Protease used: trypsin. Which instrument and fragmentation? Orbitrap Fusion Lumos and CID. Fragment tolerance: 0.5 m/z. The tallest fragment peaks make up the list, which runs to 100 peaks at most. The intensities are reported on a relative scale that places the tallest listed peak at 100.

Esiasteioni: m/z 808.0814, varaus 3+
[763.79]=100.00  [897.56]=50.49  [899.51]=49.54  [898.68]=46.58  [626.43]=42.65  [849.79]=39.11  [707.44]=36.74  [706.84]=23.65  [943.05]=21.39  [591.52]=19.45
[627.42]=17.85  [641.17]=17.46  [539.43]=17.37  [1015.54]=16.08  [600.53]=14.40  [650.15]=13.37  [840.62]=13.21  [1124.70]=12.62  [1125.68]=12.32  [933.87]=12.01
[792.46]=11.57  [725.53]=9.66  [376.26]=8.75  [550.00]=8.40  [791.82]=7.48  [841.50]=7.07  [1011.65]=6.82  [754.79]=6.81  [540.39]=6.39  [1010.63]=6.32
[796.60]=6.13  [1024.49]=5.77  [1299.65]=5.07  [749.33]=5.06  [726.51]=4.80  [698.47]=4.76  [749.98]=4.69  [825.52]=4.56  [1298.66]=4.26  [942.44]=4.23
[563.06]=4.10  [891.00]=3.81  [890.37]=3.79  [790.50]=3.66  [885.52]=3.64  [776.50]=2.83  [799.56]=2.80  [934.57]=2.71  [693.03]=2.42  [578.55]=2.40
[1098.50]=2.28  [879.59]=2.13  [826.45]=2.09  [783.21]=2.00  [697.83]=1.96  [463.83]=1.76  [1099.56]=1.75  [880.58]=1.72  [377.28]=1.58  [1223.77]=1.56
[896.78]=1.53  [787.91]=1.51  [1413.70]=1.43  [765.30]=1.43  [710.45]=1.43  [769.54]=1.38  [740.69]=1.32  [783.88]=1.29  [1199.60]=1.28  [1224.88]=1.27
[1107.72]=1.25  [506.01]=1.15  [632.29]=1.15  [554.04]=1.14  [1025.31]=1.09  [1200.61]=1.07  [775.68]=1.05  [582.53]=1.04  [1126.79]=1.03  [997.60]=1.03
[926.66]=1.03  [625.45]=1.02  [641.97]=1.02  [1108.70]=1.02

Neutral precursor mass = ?
2421.222 Da, calculated as (m/z − 1.00728) × 3.

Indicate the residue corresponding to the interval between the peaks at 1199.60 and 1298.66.
The distance between the peaks is 99.06, which fits the residue mass of valine (V), 99.07.

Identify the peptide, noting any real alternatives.
[+229.1629]-HAGSGADTGDTVNIGDVSYK[+229.1629]
Match confidence: 0.99

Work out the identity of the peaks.
376.26 = y1; 539.43 = y2; 626.43 = y3; 725.53 = y4; 840.62 = y5; 897.56 = y6; 1010.63 = y7; 1124.70 = y8; 563.06 = y8^2; 799.56 = y13^2; 825.52 = b7; 1098.50 = b10; 550.00 = b10^2; 1199.60 = b11; 600.53 = b11^2; 1298.66 = b12; 650.15 = b12^2; 706.84 = b13^2; 763.79 = b14^2; 849.79 = b16^2; 942.44 = b18^2; 879.59 = y6-H2O; 790.50 = y13-H2O^2; 591.52 = b11-H2O^2; 641.17 = b12-H2O^2; 933.87 = b18-H2O^2 or b18-NH3^2; 377.28 = y1 13C; 540.39 = y2 13C; 627.42 = y3 13C; 726.51 = y4 13C; 826.45 = b7 13C; 841.50 = y5 13C; 1099.56 = b10 13C; 1200.61 = b11 13C

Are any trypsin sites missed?
Missed sites: 0.

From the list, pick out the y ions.
y1, y2, y3, y4, y5, y6, y7, y8 and y13.

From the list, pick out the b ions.
b7, b10, b11, b12, b13, b14, b16 and b18.

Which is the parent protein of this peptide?
von Willebrand factor A domain-containing protein 8 (VWA8, A3KMH1), residues 47 to 66.